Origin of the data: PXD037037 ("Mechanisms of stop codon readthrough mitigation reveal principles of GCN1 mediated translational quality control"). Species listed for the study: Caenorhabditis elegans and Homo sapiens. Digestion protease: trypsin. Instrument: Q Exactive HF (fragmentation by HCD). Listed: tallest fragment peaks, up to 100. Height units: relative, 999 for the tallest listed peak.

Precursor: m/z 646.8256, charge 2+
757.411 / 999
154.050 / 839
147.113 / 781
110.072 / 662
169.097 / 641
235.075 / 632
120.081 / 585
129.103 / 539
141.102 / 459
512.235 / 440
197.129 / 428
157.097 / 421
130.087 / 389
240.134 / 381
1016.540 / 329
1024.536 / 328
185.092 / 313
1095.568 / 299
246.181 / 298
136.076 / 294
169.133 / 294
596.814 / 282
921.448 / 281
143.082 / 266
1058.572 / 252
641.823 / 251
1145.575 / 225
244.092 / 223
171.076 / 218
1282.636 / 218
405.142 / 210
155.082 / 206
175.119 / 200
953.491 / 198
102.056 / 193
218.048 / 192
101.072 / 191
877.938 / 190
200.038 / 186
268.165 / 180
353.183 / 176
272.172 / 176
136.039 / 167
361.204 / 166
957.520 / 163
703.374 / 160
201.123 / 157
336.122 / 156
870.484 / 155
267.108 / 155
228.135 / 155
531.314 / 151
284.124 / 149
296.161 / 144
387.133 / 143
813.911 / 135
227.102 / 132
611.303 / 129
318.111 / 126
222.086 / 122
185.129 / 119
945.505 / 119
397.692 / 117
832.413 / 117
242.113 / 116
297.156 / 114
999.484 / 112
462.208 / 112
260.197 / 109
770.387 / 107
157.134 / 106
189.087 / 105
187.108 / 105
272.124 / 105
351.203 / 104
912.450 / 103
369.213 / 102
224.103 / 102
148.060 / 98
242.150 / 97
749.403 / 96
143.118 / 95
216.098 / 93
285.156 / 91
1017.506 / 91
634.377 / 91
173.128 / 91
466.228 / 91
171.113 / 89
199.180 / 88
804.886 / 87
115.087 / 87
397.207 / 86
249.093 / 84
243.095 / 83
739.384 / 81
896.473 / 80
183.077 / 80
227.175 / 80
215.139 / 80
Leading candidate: SM(+15.99)TSLPEGIDVK (secure)
Modified residues: oxidation on M2 | Chemical formula: C54H93N13O21S | Precursor mass error: +2.8 ppm | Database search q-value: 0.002 | Protein match: TOG domain-containing protein (gcn-1, B3CJ34) | Taxon: Caenorhabditis elegans
Marked peaks:
757.41,y7
147.11,y1
235.08,b2
129.10,y1-H2O
512.24,internal PEGID
130.09,y1-NH3
246.18,y2
1058.57,y10
171.08,b2-CH4SO
405.14,b4-H2O
102.06,E immonium
361.20,y3
957.52,y9
336.12,b3
870.48,y8
531.31,y5
284.12,internal PEG
611.30,internal PEGIDV
318.11,b3-H2O
272.12,b3-CH4SO
397.21,internal LPEG